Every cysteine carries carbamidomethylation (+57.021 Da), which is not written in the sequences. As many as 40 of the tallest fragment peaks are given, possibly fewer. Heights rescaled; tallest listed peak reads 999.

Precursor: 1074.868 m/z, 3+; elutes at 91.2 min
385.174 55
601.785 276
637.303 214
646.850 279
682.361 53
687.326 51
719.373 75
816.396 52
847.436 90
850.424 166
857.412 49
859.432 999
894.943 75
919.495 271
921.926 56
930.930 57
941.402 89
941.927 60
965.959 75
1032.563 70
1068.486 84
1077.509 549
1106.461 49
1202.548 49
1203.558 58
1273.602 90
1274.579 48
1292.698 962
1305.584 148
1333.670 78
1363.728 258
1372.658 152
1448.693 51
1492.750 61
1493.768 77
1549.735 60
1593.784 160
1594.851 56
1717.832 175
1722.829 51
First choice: EGIKEPESFNAAVQETEAPYISIACDLIK - 0.90
Modified residues: only the fixed ones
Monoisotopic mass: 3221.5802 Da
Bond coverage: 11 of 28
Protein match: Reticulon-4 (Rtn4, Q9JK11)
Location: 652-680
Organism: Rattus norvegicus
Measured neutral mass: 3221.582 Da
Matched peaks:
601.785,b11++
637.303,b12++
646.850,y11++
682.361,y12++
719.373,y6+
857.412,b16-NH3++
919.495,y8+
921.926,b17-NH3++
965.959,b18++
1032.563,y9+
1202.548,b11+
1203.558,b11+ 13C
1273.602,b12+
1292.698,y11+
1333.670,y24++
1363.728,y12+
1372.658,b13+
1492.750,y13+
1722.829,y15+

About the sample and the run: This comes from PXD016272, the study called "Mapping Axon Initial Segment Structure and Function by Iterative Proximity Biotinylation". The material is from Rattus norvegicus. Sample details: strain: Sprague-Dawley; material: primary hippocampal neurons; extract: streptavidin pull-down of biotinylated proteins. Proteins were digested with trypsin. Peptides were fragmented with HCD.